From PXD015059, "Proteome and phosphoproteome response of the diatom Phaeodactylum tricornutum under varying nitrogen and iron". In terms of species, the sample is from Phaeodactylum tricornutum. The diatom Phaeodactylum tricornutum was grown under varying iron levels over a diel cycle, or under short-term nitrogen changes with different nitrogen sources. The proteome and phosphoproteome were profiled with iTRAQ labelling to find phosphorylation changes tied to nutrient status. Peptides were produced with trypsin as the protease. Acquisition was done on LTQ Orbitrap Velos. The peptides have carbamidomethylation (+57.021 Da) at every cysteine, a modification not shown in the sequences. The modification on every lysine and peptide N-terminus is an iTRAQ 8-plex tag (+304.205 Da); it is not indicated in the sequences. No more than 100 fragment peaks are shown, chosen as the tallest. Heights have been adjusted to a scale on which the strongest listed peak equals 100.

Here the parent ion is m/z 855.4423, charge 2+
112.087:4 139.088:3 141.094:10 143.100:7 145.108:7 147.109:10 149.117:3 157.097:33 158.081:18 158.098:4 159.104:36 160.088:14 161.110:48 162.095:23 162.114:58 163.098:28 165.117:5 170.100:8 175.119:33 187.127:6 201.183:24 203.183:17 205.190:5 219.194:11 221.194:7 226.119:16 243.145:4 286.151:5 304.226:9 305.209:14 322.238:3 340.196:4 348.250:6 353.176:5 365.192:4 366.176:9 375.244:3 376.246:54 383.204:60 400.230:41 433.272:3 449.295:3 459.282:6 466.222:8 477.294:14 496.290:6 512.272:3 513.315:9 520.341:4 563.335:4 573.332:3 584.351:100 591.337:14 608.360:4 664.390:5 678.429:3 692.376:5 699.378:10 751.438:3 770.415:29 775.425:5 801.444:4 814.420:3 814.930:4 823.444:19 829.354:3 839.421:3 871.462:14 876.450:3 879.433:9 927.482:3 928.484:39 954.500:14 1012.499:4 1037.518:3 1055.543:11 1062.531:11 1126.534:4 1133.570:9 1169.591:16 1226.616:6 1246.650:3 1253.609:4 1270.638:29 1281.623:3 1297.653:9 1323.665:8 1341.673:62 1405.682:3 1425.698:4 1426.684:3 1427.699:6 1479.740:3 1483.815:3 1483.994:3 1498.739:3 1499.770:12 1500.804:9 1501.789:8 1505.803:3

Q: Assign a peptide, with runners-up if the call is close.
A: ATNTM[Oxidation]TADALPQR (prob. 99%)

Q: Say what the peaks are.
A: 175.119 = y1 | 400.230 = y3 | 513.315 = y4 | 584.351 = y5 | 699.378 = y6 | 770.415 = y7 | 871.462 = y8 | 376.246 = b1 | 477.294 = b2 | 591.337 = b3 | 839.421 = b5 | 1126.534 = b8 | 286.151 = y2-NH3 | 383.204 = y3-NH3 | 496.290 = y4-NH3 | 954.500 = y9-CH4SO | 1055.543 = y10-CH4SO | 1169.591 = y11-CH4SO | 1270.638 = y12-CH4SO | 459.282 = b2-H2O | 573.332 = b3-H2O | 775.425 = b5-CH4SO | 1062.531 = b8-CH4SO | 1133.570 = b9-CH4SO | 1246.650 = b10-CH4SO | 823.444 = prec-CH4SO^2 | 112.087 = Imm-R-NH3

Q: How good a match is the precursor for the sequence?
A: The calculated m/z comes out at 855.4433, for an error of -1.2 ppm.

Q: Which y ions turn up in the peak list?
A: y1, y3, y4, y5, y6, y7 and y8.

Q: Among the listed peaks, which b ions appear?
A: b1, b2, b3, b5 and b8.

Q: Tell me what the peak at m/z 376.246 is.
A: It is b1 at m/z 376.246: the first residue (A), charge 1+.